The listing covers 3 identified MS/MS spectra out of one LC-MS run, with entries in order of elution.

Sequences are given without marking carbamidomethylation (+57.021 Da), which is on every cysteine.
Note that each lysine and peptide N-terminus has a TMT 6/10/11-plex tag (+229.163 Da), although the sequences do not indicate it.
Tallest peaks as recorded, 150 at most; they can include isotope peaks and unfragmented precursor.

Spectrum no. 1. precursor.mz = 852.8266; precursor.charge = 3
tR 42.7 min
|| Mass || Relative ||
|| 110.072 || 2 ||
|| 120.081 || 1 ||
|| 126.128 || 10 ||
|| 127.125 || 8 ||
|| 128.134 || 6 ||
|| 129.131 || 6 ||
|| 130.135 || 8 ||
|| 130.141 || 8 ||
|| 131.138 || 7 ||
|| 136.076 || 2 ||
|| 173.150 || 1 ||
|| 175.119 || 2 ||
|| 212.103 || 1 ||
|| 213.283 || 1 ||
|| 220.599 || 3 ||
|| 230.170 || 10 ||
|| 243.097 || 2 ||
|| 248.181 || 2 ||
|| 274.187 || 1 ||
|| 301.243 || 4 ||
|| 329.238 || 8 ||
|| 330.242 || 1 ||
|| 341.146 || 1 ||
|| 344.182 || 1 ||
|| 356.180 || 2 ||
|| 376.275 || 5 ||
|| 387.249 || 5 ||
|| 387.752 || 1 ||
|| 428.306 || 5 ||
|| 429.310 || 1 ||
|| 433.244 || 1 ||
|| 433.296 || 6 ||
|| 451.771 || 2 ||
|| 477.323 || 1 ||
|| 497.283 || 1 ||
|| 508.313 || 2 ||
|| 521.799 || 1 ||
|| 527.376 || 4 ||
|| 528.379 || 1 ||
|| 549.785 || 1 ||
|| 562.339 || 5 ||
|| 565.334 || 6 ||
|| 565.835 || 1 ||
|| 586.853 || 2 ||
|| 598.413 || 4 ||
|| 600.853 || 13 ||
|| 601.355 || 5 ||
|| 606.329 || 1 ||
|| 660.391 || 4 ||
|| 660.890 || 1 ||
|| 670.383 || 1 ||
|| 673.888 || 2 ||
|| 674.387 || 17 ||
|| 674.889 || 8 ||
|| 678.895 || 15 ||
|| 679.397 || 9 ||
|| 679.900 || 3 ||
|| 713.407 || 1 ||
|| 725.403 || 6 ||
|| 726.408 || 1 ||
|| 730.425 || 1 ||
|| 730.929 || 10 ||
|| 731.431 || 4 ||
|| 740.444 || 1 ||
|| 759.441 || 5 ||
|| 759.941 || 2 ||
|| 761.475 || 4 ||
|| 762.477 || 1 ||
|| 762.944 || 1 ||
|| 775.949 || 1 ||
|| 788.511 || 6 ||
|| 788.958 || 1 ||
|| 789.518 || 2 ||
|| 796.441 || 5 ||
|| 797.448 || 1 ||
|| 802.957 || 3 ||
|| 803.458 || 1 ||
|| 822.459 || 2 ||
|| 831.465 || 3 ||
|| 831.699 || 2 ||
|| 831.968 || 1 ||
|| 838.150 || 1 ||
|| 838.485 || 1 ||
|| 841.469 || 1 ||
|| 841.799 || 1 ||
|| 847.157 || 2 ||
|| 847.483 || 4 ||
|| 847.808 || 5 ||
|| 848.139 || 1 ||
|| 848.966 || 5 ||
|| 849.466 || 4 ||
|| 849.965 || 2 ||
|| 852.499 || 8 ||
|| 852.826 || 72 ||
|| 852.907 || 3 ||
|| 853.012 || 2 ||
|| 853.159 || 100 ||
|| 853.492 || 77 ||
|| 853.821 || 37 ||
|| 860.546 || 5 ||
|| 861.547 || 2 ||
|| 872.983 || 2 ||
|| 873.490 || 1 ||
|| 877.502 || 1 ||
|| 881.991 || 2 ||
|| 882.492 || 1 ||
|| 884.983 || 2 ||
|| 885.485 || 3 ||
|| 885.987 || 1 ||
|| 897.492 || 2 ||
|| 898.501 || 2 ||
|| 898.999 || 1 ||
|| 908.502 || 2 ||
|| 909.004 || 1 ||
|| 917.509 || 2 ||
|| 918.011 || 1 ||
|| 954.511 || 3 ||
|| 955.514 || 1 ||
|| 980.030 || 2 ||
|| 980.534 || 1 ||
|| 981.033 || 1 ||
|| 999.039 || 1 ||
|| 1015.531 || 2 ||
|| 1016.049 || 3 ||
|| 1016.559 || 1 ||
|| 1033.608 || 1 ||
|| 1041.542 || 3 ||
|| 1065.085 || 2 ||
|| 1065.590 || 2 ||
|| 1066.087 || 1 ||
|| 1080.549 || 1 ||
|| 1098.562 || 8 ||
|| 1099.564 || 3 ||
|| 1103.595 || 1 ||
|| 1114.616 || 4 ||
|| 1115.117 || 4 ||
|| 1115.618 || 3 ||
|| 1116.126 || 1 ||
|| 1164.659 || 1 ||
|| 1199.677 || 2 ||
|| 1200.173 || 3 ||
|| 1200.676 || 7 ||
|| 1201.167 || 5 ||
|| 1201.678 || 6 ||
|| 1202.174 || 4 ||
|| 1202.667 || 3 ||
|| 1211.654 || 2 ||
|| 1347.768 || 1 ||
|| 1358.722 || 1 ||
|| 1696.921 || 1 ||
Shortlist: {"VVVAYVPNEPPRW[+31.9898]PTLTK": 0.90}
Precursor mass error: +2.4 ppm
Share of listed intensity explained: 67%
Protein match: Dissimilatory-type sulfite reductase subunit beta (dsrB, A0A6P1ZKV4)
Precursor neutral mass: 2555.458 Da
Order not shown by the fragments: P7-E9, P10-R12, P14-L16
Fragment annotation:
853.159: prec^3 M+1
853.492: prec^3 M+2
852.826: prec^3
853.821: prec^3 M+3
678.895: y9^2
126.128: tag reporter
230.170: tag ion
679.397: y9^2 M+1
329.238: b1
127.125: tag reporter
130.141: tag reporter
130.135: tag reporter
1200.676: b9
131.138: tag reporter
1201.678: b9 M+1
128.134: tag reporter
129.131: tag reporter
788.511: y5
860.546: b6
428.306: b2
376.275: y1
848.966: y12^2
761.475: b5
598.413: b4
301.243: a1
1114.616: y17^2
1115.117: y17^2 M+1
849.466: y12^2 M+1
527.376: b3
1115.618: y17^2 M+2
679.900: y9^2 M+2
885.485: b13^2 M+1
1065.590: y16^2 M+1
1065.085: y16^2
861.547: b6 M+1
898.501: y13^2
136.076: imm(Y)
884.983: b13^2
849.965: y12^2 M+2
980.030: y14^2
789.518: y5 M+1
980.534: y14^2 M+1
1066.087: y16^2 M+2
885.987: b13^2 M+2
762.477: b5 M+1
981.033: y14^2 M+2
330.242: b1 M+1
670.383: y9-NH3^2
775.949: b12^2
477.323: y2
1696.921: y12
429.310: b2 M+1
898.999: y13^2 M+1
528.379: b3 M+1
433.244: internal-VVAY
1116.126: y17^2 M+3
341.146: internal-PNE

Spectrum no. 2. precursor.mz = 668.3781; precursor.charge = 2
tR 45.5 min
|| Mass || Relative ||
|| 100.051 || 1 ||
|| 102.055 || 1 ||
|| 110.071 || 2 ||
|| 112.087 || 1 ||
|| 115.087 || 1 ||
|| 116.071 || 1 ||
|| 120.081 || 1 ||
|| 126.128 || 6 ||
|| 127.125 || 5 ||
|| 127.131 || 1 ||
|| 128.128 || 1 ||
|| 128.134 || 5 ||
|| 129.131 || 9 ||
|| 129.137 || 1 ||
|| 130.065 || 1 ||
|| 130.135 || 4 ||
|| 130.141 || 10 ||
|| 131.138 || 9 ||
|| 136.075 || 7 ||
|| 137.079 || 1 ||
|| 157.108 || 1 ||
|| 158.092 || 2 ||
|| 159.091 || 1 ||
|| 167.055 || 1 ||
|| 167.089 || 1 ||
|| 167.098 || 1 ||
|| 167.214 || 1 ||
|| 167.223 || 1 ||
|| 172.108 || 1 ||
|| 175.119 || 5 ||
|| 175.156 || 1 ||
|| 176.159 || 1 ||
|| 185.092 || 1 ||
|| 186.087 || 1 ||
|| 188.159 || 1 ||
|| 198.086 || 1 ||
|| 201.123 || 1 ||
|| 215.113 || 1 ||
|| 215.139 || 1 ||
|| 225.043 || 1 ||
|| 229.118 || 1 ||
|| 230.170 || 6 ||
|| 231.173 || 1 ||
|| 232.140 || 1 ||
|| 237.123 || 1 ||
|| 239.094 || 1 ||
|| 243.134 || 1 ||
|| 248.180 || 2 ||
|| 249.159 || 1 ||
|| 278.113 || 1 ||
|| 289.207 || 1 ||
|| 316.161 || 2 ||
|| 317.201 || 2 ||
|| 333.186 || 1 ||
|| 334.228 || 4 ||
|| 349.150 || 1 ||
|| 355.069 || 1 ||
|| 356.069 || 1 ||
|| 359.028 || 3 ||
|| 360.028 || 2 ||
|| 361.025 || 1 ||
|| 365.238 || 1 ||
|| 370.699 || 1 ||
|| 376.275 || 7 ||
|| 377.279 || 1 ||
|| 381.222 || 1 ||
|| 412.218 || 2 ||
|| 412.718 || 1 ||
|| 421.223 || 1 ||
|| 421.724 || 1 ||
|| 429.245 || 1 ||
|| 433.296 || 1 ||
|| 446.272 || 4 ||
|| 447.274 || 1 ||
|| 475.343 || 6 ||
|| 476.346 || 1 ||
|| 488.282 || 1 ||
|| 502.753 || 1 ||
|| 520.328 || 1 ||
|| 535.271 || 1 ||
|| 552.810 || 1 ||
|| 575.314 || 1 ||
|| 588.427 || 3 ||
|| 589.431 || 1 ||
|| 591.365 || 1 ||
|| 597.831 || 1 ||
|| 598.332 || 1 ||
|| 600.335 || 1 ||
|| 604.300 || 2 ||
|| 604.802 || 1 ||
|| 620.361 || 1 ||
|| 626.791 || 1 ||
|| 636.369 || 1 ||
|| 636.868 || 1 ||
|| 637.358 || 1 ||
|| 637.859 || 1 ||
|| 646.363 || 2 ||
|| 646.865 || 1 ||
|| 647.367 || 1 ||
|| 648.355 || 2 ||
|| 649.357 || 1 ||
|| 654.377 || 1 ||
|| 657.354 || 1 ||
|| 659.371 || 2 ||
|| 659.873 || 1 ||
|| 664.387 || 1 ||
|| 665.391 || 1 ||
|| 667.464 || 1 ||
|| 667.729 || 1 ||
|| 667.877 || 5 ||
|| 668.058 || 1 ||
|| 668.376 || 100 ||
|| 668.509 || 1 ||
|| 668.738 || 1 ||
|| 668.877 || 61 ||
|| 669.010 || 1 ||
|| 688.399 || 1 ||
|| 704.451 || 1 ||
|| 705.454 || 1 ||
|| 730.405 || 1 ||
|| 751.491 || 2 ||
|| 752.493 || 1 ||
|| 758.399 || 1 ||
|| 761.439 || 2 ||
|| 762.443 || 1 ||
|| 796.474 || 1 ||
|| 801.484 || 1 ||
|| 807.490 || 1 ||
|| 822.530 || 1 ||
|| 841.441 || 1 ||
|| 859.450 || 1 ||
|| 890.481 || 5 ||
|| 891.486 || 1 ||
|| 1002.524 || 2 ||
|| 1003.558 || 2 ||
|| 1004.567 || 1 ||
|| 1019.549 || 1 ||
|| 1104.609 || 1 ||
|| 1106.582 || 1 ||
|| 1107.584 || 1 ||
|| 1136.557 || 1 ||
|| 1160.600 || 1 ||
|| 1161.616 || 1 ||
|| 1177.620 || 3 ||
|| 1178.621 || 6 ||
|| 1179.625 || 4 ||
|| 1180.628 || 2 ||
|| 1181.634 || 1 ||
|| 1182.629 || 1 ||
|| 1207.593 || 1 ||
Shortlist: {"SW[+31.9898]LLELTGR": 0.90}
Precursor mass error: +1.5 ppm
Share of listed intensity explained: 70%
Protein match: Decarboxylating 6-phosphogluconate dehydrogenase (gnd, A0A6P1ZBD4)
Precursor neutral mass: 1334.742 Da
Order not shown by the fragments: none
Fragment annotation:
668.376: prec^2
668.877: prec^2 M+1
130.141: tag reporter
129.131: tag reporter
131.138: tag reporter
126.128: tag reporter
230.170: tag ion
127.125: tag reporter
890.481: b5
128.134: tag reporter
175.119: y1
130.135: tag reporter
446.272: y4
1002.524: y8-NH3
158.092: y1-NH3
761.439: b4
648.355: b3
659.371: prec-H2O^2
1003.558: b6
316.161: y3-NH3
317.201: b1
891.486: b5 M+1
659.873: prec-H2O^2 M+1
215.113: y2-NH3
535.271: b2
159.091: imm(W)
112.087: imm(R-NH3)
801.484: y7
129.137: tag reporter
232.140: y2
620.361: a3
333.186: y3
102.055: imm(E)
1104.609: b7
575.314: y5
688.399: y6
649.357: b3 M+1
1004.567: b6 M+1
289.207: a1
447.274: y4 M+1
231.173: tag ion M+1
429.245: y4-NH3
128.128: tag reporter
127.131: tag reporter
157.108: y1-H2O
762.443: b4 M+1
1019.549: y8

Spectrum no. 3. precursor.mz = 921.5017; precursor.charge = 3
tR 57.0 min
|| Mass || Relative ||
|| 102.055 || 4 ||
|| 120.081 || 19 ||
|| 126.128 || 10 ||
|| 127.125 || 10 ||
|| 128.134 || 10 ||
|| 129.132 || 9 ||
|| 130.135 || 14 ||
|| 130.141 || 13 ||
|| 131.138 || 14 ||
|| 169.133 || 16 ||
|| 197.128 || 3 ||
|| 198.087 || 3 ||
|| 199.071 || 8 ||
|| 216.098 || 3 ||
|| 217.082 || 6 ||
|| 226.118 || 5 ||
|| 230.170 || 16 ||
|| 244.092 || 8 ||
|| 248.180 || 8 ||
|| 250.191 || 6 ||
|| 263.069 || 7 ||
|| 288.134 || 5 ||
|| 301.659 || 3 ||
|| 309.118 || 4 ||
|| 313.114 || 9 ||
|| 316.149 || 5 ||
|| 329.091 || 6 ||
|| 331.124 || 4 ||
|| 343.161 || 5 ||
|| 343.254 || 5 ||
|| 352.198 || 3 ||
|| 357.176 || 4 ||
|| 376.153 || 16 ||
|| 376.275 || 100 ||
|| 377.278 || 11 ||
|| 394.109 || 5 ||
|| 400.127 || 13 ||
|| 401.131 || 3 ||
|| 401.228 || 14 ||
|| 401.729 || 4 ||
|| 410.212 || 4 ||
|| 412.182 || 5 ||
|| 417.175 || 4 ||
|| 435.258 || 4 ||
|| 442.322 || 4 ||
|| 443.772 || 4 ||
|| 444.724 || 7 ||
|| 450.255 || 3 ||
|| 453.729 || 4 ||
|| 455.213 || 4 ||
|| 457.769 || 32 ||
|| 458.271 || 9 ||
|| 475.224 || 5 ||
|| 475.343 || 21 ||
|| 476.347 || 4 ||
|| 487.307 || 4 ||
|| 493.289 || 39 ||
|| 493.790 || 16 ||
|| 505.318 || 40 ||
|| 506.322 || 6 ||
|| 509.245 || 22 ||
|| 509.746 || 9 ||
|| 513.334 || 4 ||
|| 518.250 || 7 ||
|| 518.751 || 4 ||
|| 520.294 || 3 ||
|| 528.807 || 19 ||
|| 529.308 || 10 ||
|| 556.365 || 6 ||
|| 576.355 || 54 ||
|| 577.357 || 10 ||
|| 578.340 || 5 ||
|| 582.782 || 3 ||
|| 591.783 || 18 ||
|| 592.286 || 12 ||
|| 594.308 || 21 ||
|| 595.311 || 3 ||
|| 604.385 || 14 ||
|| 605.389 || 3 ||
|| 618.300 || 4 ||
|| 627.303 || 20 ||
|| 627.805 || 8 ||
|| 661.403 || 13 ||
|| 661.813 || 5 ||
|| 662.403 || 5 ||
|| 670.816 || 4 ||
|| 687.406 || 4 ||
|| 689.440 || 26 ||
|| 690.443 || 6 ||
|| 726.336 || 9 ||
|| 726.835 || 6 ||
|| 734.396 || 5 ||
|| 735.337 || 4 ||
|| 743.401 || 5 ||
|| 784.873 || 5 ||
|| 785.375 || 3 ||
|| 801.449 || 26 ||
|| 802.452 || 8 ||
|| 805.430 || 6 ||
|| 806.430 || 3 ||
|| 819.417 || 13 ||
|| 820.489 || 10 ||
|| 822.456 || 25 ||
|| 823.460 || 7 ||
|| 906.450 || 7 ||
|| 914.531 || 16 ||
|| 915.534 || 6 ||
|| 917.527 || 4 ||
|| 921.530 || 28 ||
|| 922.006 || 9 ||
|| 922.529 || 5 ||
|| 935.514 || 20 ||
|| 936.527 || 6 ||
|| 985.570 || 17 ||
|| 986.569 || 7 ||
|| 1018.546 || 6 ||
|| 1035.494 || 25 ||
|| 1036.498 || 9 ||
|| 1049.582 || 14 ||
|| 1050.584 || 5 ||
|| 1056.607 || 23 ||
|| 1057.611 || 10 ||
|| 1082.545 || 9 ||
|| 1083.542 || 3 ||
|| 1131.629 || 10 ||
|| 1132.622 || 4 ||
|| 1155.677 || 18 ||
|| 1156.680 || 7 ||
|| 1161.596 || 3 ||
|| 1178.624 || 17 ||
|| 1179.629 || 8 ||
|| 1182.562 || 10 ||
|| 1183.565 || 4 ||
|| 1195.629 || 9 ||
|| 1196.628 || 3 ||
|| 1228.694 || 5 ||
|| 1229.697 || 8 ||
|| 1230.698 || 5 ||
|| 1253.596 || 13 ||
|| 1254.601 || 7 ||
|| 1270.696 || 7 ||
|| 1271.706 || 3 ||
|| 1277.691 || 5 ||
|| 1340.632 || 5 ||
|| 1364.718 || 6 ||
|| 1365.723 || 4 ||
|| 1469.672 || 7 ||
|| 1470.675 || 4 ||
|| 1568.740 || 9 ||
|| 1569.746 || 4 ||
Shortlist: {"IVNMNIAAVDQSVENLW[+31.9898]EVK": 0.90}
Precursor mass error: +3.9 ppm
Share of listed intensity explained: 37%
Protein match: Pyruvate:ferredoxin oxidoreductase (nifJ, A0ABX6NC80)
Precursor neutral mass: 2761.483 Da
Order not shown by the fragments: N15-L16
Fragment annotation:
376.275: y1
801.449: b5
822.456: y4
1056.607: b8
475.343: y2
1155.677: b9
1178.624: y7
985.570: b7
914.531: b6
230.170: tag ion
131.138: tag reporter
1049.582: y6
130.135: tag reporter
604.385: y3
130.141: tag reporter
377.278: y1 M+1
128.134: tag reporter
127.125: tag reporter
1057.611: b8 M+1
126.128: tag reporter
313.114: internal-DQS-H2O
129.132: tag reporter
802.452: b5 M+1
1179.629: y7 M+1
1270.696: b10
1156.680: b9 M+1
823.460: y4 M+1
986.569: b7 M+1
805.430: y4-NH3
915.534: b6 M+1
1364.718: y9
556.365: b3
1050.584: y6 M+1
1277.691: y8
343.254: b1
343.161: internal-VDQ
316.149: internal-SVE
357.176: internal-ENL
442.322: b2
917.527: y5-H2O
331.124: internal-DQS
1365.723: y9 M+1
687.406: b4
102.055: imm(E)
476.347: y2 M+1
1161.596: y7-NH3
605.389: y3 M+1
1271.706: b10 M+1
806.430: y4-NH3 M+1

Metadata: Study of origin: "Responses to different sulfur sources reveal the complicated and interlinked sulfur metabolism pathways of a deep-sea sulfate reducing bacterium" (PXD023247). Derived from Oceanidesulfovibrio marinus. The peptides come from proteins digested with trypsin. Instrument: Q Exactive Plus, HCD.